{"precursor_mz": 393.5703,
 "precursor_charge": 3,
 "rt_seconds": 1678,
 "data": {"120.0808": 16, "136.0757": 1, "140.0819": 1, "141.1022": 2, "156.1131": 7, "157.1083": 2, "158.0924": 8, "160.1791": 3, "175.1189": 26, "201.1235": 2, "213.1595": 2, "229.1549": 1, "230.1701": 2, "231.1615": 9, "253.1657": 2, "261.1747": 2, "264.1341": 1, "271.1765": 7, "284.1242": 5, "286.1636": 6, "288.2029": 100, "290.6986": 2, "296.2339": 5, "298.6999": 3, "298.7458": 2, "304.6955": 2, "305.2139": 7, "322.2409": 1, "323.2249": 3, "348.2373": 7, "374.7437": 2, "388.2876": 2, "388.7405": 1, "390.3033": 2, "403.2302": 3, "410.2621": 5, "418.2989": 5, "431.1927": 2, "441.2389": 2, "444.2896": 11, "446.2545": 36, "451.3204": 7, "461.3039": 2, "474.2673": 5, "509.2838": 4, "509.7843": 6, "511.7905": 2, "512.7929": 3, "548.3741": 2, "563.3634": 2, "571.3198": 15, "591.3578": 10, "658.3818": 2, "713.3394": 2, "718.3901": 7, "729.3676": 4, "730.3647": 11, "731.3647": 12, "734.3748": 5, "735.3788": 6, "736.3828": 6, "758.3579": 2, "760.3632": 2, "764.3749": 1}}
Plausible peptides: {"[+304.2071]-RFPADLR": 0.99}
Modified residues: a TMTpro tag on the N-terminus; Formula: C47[13C]7H88N14[15N]2O13; Calculated monoisotopic mass: 1177.6892 Da; Mass error: -0.1 ppm; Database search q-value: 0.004; Protein: Unconventional myosin-XVIIIa (Myo18a, Q9JMH9); Species: Mus musculus; Order not shown by the fragments: none
Peaks accounted for: y1 at 175.1189, y2 at 288.2029, y3 at 403.2302, y4 at 474.2673, y5 at 571.3198, y5^2 at 286.1636, y6 at 718.3901, b1^2 at 231.1615, b2^2 at 304.6955, b4^2 at 388.7405, b5^2 at 446.2545, y1-H2O at 157.1083, y1-NH3 at 158.0924, y2-NH3 at 271.1765, b2-NH3 at 591.3578, int PAD at 284.1242, int FPAD at 431.1927, imm F at 120.0808, tag ion at 305.2139

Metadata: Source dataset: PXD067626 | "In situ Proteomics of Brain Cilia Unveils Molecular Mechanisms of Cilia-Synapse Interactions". The sample under study is from Mus musculus. Conditions of this sample: extract: streptavidin-enriched biotinylated proteins; fraction: fraction 9. Proteolysis: trypsin. Fragmentation by HCD.